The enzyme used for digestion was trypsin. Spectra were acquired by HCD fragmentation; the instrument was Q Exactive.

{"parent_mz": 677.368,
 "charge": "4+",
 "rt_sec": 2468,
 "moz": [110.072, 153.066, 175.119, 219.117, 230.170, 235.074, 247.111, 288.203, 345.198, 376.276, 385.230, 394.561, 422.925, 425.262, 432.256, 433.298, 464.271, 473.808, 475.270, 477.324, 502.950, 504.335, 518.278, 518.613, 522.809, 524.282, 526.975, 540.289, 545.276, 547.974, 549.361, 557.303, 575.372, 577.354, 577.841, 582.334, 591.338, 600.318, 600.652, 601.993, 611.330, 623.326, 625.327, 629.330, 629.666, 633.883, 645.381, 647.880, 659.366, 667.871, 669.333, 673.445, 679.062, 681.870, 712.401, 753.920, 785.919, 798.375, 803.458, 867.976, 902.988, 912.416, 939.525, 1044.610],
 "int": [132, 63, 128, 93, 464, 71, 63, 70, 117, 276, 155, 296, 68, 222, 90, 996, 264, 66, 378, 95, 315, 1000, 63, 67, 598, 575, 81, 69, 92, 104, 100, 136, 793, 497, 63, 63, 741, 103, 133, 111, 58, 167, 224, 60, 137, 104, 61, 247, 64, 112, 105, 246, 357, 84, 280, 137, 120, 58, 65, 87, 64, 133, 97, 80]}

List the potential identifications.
{"[TMT6plex]-DLNK[TMT6plex]DHIEM[Oxidation]VESM[Oxidation]VAAGK[TMT6plex]": "99%"}

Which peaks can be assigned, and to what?
376.28 [y1], 433.30 [y2], 504.34 [y3], 575.37 [y4], 345.20 [b1], 1044.61 [b5], 522.81 [b5 2+], 591.34 [b6 2+], 394.56 [b6 3+], 647.88 [b7 2+], 432.26 [b7 3+], 712.40 [b8 2+], 475.27 [b8 3+], 785.92 [b9 2+], 524.28 [b9 3+], 557.30 [b10 3+], 600.32 [b11 3+], 629.33 [b12 3+], 582.33 [b6-H2O 2+], 219.12 [internal-M[Oxidation]V-CO], 235.07 [internal-SM[Oxidation]], 247.11 [internal-M[Oxidation]V], 110.07 [imm(H)], 230.17 [intact tag], 600.65 [b11 3+ isotope]

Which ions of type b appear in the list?
b1, b5, b6, b7, b8, b9, b10, b11 and b12.